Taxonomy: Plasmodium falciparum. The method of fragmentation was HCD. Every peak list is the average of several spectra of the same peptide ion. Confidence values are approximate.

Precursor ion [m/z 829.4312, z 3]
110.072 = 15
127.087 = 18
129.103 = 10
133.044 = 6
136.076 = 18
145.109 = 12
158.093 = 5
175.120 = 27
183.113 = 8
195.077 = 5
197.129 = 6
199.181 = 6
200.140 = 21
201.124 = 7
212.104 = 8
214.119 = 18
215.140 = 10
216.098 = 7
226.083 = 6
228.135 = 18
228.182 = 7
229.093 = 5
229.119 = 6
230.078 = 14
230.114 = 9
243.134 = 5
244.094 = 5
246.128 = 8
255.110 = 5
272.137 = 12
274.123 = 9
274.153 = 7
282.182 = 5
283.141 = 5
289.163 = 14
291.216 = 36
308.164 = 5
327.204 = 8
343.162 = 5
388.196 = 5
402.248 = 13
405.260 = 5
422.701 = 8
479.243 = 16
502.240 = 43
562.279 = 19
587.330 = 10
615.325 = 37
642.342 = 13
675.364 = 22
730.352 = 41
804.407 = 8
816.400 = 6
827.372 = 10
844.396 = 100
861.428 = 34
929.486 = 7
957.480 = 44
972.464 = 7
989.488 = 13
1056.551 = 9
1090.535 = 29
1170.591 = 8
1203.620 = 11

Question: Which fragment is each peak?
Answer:
y1 +R 175.120
y2 +N 289.163
y3 +I 402.248
y4 +C(cam) 562.279
y5 +L 675.364
y6 +E 804.407
y7 +G 861.428
y8 +Q 989.488
y9 +T 1090.535
y10 +L 1203.620
b1 +(itraq4)-E 274.153
b2 +N 388.196
b3 +N 502.240
b4 +I 615.325
b5 +D 730.352
b6 +N 844.396
b7 +I 957.480
b8 +V 1056.551
b9 +N 1170.591
y1-NH3 158.093
y2-NH3 272.137
y7-NH3^2 422.701
y8-NH3 972.464
b6-NH3 827.372
a4 587.330
a6 816.400
a7 929.486
internal LT-H2O 197.129
internal NI-CO 200.140
internal ID-CO 201.124
internal TQ-H2O 212.104
internal VN 214.119
internal LT 215.140
internal NI 228.135
internal NN 229.093
internal ID 229.119
internal DN 230.078
internal TQ 230.114
internal EL 243.134
internal LC(cam)-CO 246.128
internal LC(cam) 274.123
internal NIV 327.204
internal NID 343.162
immonium C(cam) 133.044
cleaved tag 145.109

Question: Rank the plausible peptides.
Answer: (itraq4)-ENNIDNIVNLLTQGELC(cam)INR
Assignment confidence: almost certain, 99%

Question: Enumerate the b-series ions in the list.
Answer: b1, b2, b3, b4, b5, b6, b7, b8 and b9.